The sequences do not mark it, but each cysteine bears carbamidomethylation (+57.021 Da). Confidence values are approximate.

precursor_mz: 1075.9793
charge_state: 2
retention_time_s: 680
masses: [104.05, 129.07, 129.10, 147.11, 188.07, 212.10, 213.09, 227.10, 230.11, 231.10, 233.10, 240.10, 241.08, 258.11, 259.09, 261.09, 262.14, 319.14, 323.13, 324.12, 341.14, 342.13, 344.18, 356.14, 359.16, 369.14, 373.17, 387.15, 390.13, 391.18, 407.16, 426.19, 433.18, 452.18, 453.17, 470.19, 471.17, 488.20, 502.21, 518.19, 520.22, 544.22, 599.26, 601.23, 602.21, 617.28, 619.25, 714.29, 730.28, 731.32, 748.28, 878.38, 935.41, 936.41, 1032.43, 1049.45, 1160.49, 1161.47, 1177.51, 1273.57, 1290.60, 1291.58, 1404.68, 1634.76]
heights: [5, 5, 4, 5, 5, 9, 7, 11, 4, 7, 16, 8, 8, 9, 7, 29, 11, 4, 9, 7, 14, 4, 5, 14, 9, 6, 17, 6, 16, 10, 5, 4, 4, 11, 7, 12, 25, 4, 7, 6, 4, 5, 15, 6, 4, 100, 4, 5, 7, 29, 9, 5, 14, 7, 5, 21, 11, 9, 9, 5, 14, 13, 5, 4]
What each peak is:
m/z 104.05: immonium M
m/z 129.10: y1-H2O
m/z 147.11: y1
m/z 212.10: int. NP
m/z 213.09: int. TE-H2O
m/z 227.10: int. PE
m/z 230.11: int. QT
m/z 231.10: int. TE
m/z 233.10: a2
m/z 240.10: int. EQ-H2O
m/z 241.08: int. EE-H2O
m/z 258.11: int. EQ
m/z 259.09: int. EE
m/z 261.09: b2
m/z 262.14: y2
m/z 319.14: int. NGF
m/z 323.13: int. NPE-H2O
m/z 341.14: int. NPE
m/z 344.18: int. TEI
m/z 356.14: int. PEE
m/z 359.16: int. EQT
m/z 369.14: int. EEQ-H2O
m/z 373.17: y3-H2O
m/z 387.15: int. EEQ
m/z 390.13: b3
m/z 391.18: y3
m/z 433.18: int. NGFN
m/z 470.19: int. NPEE
m/z 471.17: int. PEED
m/z 502.21: y4-H2O
m/z 518.19: b4
m/z 520.22: y4
m/z 599.26: y5-H2O
m/z 601.23: b5-H2O
m/z 602.21: b5-NH3
m/z 617.28: y5
m/z 714.29: y6-NH3
m/z 730.28: b6-H2O
m/z 731.32: y6
m/z 748.28: b6
m/z 878.38: y7
m/z 935.41: y8
m/z 1032.43: y9-NH3
m/z 1049.45: y9
m/z 1160.49: y10-NH3
m/z 1177.51: y10
m/z 1273.57: b11
m/z 1290.60: y11
Proposed peptides:
#1 MEEQTEILQNGFNPEEDK [0.99]
Modified residues: none; Calculated monoisotopic mass: 2149.9474 Da; Explained intensity: 85%; Bond coverage: 15 of 17; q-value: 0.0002; Observed mass: 2149.944 Da; Order not shown by the fragments: M1-E2, T5-E6

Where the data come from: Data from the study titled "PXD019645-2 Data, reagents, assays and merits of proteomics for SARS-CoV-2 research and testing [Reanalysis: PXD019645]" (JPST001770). The enzyme used for digestion was trypsin. The peptides were measured on Orbitrap Fusion Lumos.